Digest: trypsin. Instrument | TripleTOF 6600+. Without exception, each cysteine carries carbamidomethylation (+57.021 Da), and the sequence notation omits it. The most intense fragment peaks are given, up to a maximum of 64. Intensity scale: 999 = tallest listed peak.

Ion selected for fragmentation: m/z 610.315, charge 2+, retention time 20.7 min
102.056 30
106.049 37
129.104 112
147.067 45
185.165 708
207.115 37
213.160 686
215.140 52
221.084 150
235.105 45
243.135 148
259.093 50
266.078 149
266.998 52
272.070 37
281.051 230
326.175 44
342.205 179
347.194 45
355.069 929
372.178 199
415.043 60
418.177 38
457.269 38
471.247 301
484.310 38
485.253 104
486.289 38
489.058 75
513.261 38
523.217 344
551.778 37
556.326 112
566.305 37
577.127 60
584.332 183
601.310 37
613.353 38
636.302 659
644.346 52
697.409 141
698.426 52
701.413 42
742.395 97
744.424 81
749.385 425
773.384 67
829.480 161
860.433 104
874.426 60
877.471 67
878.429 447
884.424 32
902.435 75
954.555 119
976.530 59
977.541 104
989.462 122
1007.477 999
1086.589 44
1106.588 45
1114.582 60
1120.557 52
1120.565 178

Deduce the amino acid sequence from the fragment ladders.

Since the precursor at m/z 610.315 has charge 2+, its neutral mass is 1218.615 Da.

y series, reading in from the C-terminus, initial value water plus a proton (19.018):
y1 106.049: +87.031 = S
y2 266.078: +160.029 = C(+57.02)
y4 523.217: +257.139 = perhaps E + K, or R + T (order unknown)
y5 636.302: +113.085 = L/I
y6 749.385: +113.083 = L/I
y7 878.429: +129.044 = E
y8 1007.477: +129.048 = E
y9 1120.557: +113.080 = L/I
End of the y ladder to MH+: 99.07 = V

Beginning at a proton (1.007), read the b ions from the N-terminus:
b2 213.160: +212.153 = perhaps L/I + V (order unknown)
b3 342.205: +129.045 = E
b4 471.247: +129.042 = E
b5 584.332: +113.085 = L/I
b6 697.409: +113.077 = L/I
b8 954.555: +257.146 = perhaps E + K, or R + T (order unknown)
b9 1114.582: +160.027 = C(+57.02)
From the end of the b ladder to the whole peptide (MH+, less water): 87.03 = S

These singly charged ions give only part of the sequence: VLEELL{257.146}CS. L stands for leucine or isoleucine, which have the same mass.

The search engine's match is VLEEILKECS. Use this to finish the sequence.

KE weighs 257.138, for the gap of 257.146.
The peptide's calculated mass is 1218.617 Da.

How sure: 0.99
Fragment assignments:
106.05,y1
266.08,y2
523.22,y4
636.30,y5
749.39,y6
878.43,y7
1007.48,y8
1120.56,y9
213.16,b2
342.21,b3
471.25,b4
584.33,b5
697.41,b6
954.56,b8
1114.58,b9
860.43,y7-H2O
989.46,y8-H2O
551.78,y9-H2O++
185.17,a2
1086.59,a9
601.31,precursor-H2O++
215.14,internal LE-CO
243.14,internal LE
259.09,internal EE
372.18,internal LEE
418.18,internal KEC
484.31,internal EILK
102.06,E immonium